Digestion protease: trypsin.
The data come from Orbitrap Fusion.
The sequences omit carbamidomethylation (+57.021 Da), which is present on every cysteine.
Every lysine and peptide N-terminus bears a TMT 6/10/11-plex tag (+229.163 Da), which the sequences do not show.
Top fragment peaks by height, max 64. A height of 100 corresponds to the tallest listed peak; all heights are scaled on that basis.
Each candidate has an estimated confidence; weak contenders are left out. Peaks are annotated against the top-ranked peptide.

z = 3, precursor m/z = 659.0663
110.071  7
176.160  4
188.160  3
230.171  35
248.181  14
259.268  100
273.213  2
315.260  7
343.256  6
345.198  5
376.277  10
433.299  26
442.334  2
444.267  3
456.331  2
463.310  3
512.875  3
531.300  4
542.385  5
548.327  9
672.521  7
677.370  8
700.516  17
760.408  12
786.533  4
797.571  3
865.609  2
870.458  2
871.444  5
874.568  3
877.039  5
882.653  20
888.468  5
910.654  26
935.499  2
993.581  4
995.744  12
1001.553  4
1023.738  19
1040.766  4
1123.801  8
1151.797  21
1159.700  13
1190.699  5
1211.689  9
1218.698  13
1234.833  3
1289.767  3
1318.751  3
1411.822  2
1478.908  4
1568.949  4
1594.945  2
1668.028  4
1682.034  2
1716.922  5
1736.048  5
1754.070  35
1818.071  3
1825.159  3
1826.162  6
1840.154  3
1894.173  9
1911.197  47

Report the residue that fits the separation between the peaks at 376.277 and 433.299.
The observed gap, 57.022, agrees with the residue mass of glycine (G), 57.021.

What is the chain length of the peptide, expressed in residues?
Peptide length = 11 residues.

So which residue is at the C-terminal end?
K = lysine.

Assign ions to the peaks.
m/z 376.277: y(1)
m/z 433.299: y(2)
m/z 548.327: y(3)
m/z 677.370: y(4)
m/z 343.256: b(1)
m/z 700.516: b(2)
m/z 797.571: b(3)
m/z 910.654: b(4)
m/z 1023.738: b(5)
m/z 1151.797: b(6)
m/z 531.300: y(3)-NH3
m/z 760.408: y(5)-CH4SO
m/z 888.468: y(6)-CH4SO
m/z 1001.553: y(7)-CH4SO
m/z 1211.689: y(9)-CH4SO
m/z 1568.949: y(10)-CH4SO
m/z 1234.833: b(7)-CH4SO
m/z 1478.908: b(9)-CH4SO
m/z 315.260: a(1)
m/z 672.521: a(2)
m/z 882.653: a(4)
m/z 995.744: a(5)
m/z 1123.801: a(6)
m/z 230.171: intact tag

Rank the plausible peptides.
IKPLLQM[+15.9949]EDGK
Est. probability: 0.99

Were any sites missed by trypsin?
None.

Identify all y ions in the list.
y1, y2, y3 and y4.

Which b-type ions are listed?
b1, b2, b3, b4, b5 and b6.